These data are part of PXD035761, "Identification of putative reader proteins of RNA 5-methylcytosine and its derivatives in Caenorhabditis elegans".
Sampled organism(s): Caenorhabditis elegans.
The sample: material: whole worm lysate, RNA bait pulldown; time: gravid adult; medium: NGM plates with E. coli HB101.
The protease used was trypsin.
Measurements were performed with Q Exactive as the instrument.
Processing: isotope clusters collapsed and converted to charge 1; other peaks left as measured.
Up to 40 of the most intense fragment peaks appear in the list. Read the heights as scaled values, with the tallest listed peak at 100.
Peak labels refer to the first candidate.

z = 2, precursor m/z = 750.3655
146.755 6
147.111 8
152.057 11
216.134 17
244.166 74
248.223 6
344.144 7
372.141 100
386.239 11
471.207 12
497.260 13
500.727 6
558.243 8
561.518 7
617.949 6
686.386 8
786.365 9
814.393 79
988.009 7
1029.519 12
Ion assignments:
147.111 → y1
244.166 → y2
386.239 → y4
814.393 → y8
1029.519 → y10
372.141 → b3
471.207 → b4
558.243 → b5
344.144 → a3
216.134 → int(SK)
Match: [Formyl]-EDVVSKPTDDAAPK 90%
Formula: C63H102N16O26
Calculated monoisotopic mass: 1498.7151 Da
Mass error: +0.9 ppm
Share of listed intensity explained: 81%
Backbone bonds with an ion: 7 of 13
Protein match: Large ribosomal subunit protein uL22 (rpl-17, Q9BL19)
Position in protein: 156-169
Observed mass: 1498.716 Da